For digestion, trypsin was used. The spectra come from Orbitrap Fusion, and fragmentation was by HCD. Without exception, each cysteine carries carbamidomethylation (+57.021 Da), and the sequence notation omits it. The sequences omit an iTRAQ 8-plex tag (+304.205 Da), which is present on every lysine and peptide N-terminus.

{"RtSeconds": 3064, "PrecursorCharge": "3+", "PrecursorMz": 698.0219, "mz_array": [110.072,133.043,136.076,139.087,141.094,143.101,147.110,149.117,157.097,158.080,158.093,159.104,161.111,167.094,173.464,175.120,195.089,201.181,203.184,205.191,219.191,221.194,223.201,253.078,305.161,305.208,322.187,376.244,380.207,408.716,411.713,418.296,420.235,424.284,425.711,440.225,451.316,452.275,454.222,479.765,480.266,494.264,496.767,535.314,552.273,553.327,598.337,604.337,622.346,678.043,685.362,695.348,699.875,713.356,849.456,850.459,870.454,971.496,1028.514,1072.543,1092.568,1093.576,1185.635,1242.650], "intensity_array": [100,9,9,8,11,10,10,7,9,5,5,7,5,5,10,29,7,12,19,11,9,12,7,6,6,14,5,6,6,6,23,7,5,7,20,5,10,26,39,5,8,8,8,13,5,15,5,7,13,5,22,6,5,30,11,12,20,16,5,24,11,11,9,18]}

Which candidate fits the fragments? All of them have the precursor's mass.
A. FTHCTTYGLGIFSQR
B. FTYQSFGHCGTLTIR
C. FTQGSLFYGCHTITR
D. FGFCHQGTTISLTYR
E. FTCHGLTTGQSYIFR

Choice E (FTCHGLTTGQSYIFR). Matches (b and y ions) = 5 for A, 3 for B, 3 for C, 2 for D and 14 for E.

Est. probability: 0.99
Peak assignments:
- H immonium, 110.072
- C(cam) immonium, 133.043
- Y immonium, 136.076
- y1-NH3, 158.093
- HG-CO internal, 167.094
- y1, 175.120
- HG internal, 195.089
- y2-NH3, 305.161
- y2, 322.187
- a1, 424.284
- b4^2, 425.711
- b1, 452.275
- b5^2, 454.222
- b2-H2O, 535.314
- b2, 553.327
- y4, 598.337
- y5, 685.362
- b3-H2O, 695.348
- b3, 713.356
- y7, 870.454
- y8, 971.496
- y9, 1072.543
- y10, 1185.635
- y11, 1242.650